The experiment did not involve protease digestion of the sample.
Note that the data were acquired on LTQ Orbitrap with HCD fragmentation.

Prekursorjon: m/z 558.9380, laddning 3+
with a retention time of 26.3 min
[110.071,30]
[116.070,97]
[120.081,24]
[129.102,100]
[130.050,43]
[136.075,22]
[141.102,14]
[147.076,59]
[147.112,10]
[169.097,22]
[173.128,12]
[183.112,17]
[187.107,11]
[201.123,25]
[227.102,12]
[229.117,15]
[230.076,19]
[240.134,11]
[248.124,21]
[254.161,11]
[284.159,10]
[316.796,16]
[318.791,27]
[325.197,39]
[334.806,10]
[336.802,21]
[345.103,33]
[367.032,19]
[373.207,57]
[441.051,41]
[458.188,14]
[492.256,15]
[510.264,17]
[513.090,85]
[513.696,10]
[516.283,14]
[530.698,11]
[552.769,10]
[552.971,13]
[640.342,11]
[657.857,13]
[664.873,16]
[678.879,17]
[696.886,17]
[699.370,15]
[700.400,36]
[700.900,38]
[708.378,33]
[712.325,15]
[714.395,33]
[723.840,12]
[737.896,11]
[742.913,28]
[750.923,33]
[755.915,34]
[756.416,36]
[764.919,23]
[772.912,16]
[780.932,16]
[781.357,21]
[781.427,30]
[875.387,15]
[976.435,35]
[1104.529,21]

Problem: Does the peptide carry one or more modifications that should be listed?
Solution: None.

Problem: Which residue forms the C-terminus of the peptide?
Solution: The residue is lysine (K).

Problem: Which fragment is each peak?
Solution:
147.112  y1 +K
373.207  y3 +PE
187.107  y3 2+
510.264  y4 +H
712.325  y6 +SD
875.387  y7 +Y
976.435  y8 +T
1104.529  y9 +K
552.769  y9 2+
723.840  y12 2+ +DNI
781.357  y13 2+ +D
229.117  b2 +LD
458.188  b4 +DN
699.370  b6 +IK
129.102  y1-H2O
492.256  y4-H2O
201.123  a2
345.103  DDN internal
110.071  imm. H
136.075  imm. Y

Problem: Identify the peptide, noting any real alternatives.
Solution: LDDNIKTYSDHPEK
Confidence: very high, 99%
Other possibilities: -